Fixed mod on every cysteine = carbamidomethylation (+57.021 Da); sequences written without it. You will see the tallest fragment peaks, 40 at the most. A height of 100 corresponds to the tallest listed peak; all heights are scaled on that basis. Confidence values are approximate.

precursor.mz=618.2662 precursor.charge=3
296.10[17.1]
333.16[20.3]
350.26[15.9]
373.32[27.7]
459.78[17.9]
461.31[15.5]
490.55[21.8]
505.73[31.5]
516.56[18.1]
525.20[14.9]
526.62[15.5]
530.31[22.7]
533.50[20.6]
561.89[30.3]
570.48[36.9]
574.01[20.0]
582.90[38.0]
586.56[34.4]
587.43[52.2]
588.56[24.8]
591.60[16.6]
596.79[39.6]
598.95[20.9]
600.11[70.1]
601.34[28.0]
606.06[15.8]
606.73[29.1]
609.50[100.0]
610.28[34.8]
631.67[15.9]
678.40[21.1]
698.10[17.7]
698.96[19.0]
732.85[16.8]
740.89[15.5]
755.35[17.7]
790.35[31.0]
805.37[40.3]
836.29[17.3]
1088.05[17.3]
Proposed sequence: DQDVDKDDDESM(+15.99)AVVR (probable)
Modifications: oxidation on M12; Elemental formula: C72H117N21O34S; Calculated mass: 1851.7793 Da; Error: -1.3 ppm; Intensity explained: 14%; Cleavages seen: 5 of 15; Source protein: HECT-type E3 ubiquitin transferase (KP509_29G011900, A0A8T2R5R0); Location: 3239-3254; Stretches of unproven order: D1-Q2, D3-E10, M12-A13, V15-R16
Assigned peaks: y5++ 296.10, y3+ 373.32, y6+ 678.40, b13++ 740.89, b14++ 790.35, y14++ 805.37

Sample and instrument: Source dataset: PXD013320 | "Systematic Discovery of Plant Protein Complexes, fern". Taxonomy: Ceratopteris richardii. Sample conditions: run type: fraction series; material: frond extract; extract: native extract, size exclusion chromatography. Proteolysis was carried out with trypsin. Instrument = Orbitrap Fusion. Fragments were measured at unit resolution, so match them within 0.5 m/z.